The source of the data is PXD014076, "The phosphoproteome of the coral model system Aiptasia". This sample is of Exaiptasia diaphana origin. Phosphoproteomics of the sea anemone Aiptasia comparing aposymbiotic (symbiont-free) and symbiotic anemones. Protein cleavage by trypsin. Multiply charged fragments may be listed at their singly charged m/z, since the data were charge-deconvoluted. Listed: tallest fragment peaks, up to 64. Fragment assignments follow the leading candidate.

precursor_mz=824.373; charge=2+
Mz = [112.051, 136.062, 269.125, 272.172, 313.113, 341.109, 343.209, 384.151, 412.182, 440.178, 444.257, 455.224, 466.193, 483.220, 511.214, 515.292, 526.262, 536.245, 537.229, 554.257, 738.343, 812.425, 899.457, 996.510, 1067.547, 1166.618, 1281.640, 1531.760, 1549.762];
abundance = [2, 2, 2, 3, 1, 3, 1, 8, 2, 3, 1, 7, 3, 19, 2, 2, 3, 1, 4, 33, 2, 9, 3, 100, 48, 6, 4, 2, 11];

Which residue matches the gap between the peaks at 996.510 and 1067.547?
The observed gap, 71.037, agrees with the residue mass of alanine (A), 71.037.

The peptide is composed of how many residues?
The peptide has 16 residues.

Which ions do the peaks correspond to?
272.172 (y2 +PR), 343.209 (y3 +A), 444.257 (y4 +T), 515.292 (y5 +A), 812.425 (y8 +PAE), 899.457 (y9 +S), 996.510 (y10 +P), 1067.547 (y11 +A), 1166.618 (y12 +V), 1281.640 (y13 +D), 269.125 (b3-H3PO4), 384.151 (b4-H3PO4), 483.220 (b5-H3PO4), 554.257 (b6-H3PO4), 738.343 (b8-H3PO4)

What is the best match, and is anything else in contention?
AS(+79.97)QDVAPSPAEATAPR [near certain]

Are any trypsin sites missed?
Zero.

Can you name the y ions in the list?
y2, y3, y4, y5, y8, y9, y10, y11, y12 and y13.

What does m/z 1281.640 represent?
At m/z 1281.640: y13, corresponding to the last 13 residues (DVAPSPAEATAPR), charge 1+.